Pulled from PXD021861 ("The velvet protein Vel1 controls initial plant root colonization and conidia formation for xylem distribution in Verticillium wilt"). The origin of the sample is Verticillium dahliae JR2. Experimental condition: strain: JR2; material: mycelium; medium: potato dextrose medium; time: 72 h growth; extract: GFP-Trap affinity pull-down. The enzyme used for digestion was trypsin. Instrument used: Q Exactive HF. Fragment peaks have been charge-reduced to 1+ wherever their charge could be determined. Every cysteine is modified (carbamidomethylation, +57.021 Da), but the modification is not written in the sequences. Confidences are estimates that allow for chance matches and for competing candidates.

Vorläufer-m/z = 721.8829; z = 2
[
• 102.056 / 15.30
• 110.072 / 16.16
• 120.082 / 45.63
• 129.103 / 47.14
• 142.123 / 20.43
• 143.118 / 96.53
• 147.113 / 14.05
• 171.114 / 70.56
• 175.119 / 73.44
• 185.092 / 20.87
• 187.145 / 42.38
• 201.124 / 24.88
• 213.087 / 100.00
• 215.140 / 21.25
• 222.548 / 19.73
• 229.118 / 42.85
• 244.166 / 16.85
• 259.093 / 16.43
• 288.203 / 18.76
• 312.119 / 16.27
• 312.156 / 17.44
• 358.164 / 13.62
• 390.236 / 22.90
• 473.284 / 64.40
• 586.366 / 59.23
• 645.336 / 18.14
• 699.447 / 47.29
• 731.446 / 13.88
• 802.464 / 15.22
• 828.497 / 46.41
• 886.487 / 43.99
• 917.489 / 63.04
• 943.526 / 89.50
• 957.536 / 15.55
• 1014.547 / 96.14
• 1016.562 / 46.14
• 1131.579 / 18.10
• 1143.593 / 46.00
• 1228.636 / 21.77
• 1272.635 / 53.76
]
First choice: AVEEADELLGQLR, 90%
Modified residues: none
Calculated mass: 1441.7413 Da
Precursor mass error: +6.9 ppm
Intensity explained: 56%
Measured neutral mass: 1441.751 Da
Assigned peaks: y1 175.119 | y2 288.203 | y4 473.284 | y5 586.366 | y6 699.447 | y7 828.497 | y8 943.526 | y9 1014.547 | y10 1143.593 | y11 1272.635 | b2 171.114 | a2 143.118 | int. VE-CO 201.124 | int. VE 229.118 | int. EE 259.093 | int. VEE 358.164 | Imm-E 102.056